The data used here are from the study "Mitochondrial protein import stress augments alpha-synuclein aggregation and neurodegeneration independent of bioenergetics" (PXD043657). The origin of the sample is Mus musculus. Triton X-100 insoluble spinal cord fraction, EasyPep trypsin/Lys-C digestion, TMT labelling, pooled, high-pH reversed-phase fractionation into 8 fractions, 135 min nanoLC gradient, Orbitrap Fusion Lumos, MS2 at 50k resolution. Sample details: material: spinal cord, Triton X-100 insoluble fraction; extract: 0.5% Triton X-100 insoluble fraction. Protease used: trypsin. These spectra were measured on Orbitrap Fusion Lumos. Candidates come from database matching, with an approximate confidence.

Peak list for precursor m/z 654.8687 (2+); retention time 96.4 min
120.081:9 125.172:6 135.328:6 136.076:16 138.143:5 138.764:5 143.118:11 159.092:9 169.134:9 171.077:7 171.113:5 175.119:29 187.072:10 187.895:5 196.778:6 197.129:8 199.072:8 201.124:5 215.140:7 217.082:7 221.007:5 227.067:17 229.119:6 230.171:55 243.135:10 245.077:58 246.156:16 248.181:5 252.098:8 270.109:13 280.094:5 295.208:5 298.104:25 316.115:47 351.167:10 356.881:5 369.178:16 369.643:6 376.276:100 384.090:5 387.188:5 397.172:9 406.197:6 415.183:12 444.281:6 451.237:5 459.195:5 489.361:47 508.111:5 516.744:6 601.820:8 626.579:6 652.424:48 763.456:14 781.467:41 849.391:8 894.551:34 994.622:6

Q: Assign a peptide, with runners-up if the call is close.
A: EDAVLEYLK[TMT6plex]
Posterior probability: 99%

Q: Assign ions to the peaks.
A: imm(Y) 136.076, int AV-CO 143.118, int AV 171.113, int DA 187.072, int LE-CO 215.140, a2 217.082, b2-H2O 227.067, intact tag 230.171, int LE 243.135, b2 245.077, b3-H2O 298.104, b3 316.115, y1 376.276, a4 387.188, b4-H2O 397.172, int LEY 406.197, b4 415.183, y2 489.361, y3 652.424, y4-H2O 763.456, y4 781.467, y5 894.551

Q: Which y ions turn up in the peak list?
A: y1, y2, y3, y4 and y5.

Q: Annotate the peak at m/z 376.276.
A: m/z 376.276, ion y1, the last residue (K), charge 1+.

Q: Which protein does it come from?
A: Moesin (Msn, P26041), residues 185 to 193.

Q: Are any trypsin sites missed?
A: No site was missed.